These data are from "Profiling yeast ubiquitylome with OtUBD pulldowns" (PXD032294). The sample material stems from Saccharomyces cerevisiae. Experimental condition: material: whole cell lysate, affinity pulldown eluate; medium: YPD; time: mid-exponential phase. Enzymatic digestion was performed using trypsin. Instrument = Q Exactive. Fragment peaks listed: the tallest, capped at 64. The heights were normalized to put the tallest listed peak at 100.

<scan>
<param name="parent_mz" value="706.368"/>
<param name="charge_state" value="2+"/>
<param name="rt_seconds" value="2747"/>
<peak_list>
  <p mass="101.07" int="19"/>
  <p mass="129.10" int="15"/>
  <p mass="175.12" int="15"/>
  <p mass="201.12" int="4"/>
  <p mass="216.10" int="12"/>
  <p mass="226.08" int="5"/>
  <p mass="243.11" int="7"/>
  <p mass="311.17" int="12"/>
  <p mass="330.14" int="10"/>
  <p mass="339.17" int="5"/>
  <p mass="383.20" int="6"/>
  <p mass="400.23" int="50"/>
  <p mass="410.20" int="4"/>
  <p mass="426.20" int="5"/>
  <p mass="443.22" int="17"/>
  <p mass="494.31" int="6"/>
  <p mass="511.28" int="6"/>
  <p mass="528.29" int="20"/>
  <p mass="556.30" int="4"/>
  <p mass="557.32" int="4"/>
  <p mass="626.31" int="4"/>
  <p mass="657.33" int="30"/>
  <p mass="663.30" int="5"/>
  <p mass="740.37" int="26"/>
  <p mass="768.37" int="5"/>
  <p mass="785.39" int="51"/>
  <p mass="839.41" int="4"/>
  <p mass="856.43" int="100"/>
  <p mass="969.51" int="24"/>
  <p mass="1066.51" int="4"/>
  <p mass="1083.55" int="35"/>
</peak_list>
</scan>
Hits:
* LSQNLAQEQPQR (99%)
Mods: none
Formula: C58H98N20O21
Monoisotopic mass: 1410.7215 Da
Cleavages seen: 9 of 11
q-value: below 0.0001
Protein match: Uncharacterized protein YMR160W (YMR160W, Q03823)
Observed mass: 1410.721 Da
Order not fixed by the main ion series: L1-S2, P10-Q11
Ions assigned:
ion	m/z
y7	856.43
y6	785.39
y3	400.23
y9	1083.55
y5	657.33
y8	969.51
y4	528.29
imm(Q)	101.07
b4	443.22
y1	175.12
SQ internal	216.10
b3-H2O	311.17
SQN internal	330.14
QN internal	243.11
y3-NH3	383.20
y6-NH3	768.37
b4-NH3	426.20
b2	201.12
y7-NH3	839.41